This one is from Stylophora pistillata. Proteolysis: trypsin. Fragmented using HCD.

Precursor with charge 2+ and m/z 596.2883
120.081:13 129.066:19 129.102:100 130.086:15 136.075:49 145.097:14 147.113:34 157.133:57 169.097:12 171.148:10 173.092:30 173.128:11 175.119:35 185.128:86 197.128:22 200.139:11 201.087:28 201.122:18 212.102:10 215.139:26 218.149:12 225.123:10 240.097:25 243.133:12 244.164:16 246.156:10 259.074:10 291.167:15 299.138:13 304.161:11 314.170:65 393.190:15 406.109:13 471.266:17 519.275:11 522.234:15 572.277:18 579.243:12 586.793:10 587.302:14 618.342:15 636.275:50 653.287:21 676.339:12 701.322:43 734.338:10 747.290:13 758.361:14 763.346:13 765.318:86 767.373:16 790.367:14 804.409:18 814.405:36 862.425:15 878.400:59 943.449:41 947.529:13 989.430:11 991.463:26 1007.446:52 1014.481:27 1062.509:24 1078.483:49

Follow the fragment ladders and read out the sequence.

With m/z 596.2883 and charge 2+, the precursor has a neutral mass of 1190.562 Da.

y fragments, read from the C-terminus, starting with one water and one proton (19.018):
y1 175.119: +156.101 = R
y2 246.156: +71.037 = A
y3 393.190: +147.034 = M(+15.99)
y4 522.234: +129.044 = E
y5 636.275: +114.041 = N
y6 765.318: +129.043 = E
y7 878.400: +113.082 = L/I
y8 1007.446: +129.046 = E
y9 1078.483: +71.037 = A
Taking the last y ion from MH+ leaves 113.09 = L/I

b-ion ladder, read starting at the N-terminus, from a single proton (1.007):
b2 185.128: +184.121 = possibly A + L/I (order not shown)
b3 314.170: +129.042 = E

IAEIENEM(ox)AR matches; calculated mass 1190.560 Da. Telling L from I takes more than these masses.

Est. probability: 99%
Fragment assignments: 185.128 -> b2 | 765.318 -> y6 | 314.170 -> b3 | 878.400 -> y7 | 157.133 -> a2 | 1007.446 -> y8 | 636.275 -> y5 | 1078.483 -> y9 | 701.322 -> y6-CH4SO | 943.449 -> y8-CH4SO | 814.405 -> y7-CH4SO | 175.119 -> y1 | 1014.481 -> y9-CH4SO | 572.277 -> y5-CH4SO | 522.234 -> y4 | 393.190 -> y3 | 989.430 -> y8-H2O | 246.156 -> y2